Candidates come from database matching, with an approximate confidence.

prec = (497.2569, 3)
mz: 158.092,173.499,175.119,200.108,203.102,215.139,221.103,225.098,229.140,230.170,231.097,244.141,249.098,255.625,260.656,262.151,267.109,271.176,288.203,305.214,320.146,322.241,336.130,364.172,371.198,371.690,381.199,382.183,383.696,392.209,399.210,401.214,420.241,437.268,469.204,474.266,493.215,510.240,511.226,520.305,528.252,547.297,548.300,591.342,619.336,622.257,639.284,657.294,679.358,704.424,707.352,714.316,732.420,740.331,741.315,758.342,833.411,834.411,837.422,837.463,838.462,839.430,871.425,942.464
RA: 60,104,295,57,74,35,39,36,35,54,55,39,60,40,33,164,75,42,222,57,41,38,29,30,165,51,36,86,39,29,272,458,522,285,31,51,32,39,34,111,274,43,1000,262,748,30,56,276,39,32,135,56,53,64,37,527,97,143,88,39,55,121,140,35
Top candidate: (tmtpro)-DQALTEEHSR
How sure: confident
Modified residues: a TMTpro tag on the N-terminus | Chemical formula: C55[13C]7H101N17[15N]2O23 | Theoretical neutral mass: 1488.7493 Da | Error: -0.3 ppm | Intensity explained: 69% | Protein match: Alpha-actinin-1 (Actn1, Q9Z1P2) | Species: Rattus norvegicus
Assignments: [(158.092, "y1-NH3"), (175.119, "y1"), (200.108, "y3++"), (203.102, "internal-TE-CO"), (215.139, "internal-LT"), (225.098, "internal-HS"), (231.097, "internal-TE"), (244.141, "y2-H2O"), (249.098, "internal-EH-H2O"), (255.625, "y4-H2O++"), (262.151, "y2"), (267.109, "internal-EH"), (305.214, "tag ion"), (320.146, "y5-H2O++"), (381.199, "y3-H2O"), (382.183, "y3-NH3"), (399.210, "y3"), (420.241, "b1"), (510.240, "y4-H2O"), (511.226, "y4-NH3"), (520.305, "a2"), (528.252, "y4"), (548.300, "b2"), (591.342, "a3"), (619.336, "b3"), (639.284, "y5-H2O"), (657.294, "y5"), (704.424, "a4"), (732.420, "b4"), (740.331, "y6-H2O"), (741.315, "y6-NH3"), (758.342, "y6"), (871.425, "y7"), (942.464, "y8")]

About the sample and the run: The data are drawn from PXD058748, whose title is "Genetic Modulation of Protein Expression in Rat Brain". The biological material was derived from Rattus norvegicus. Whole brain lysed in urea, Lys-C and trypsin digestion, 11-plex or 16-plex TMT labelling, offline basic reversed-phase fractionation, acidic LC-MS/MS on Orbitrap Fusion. Sample conditions: material: whole brain. Enzymatic digestion was performed using trypsin. Fragmentation was carried out by HCD, with Orbitrap Fusion as the instrument.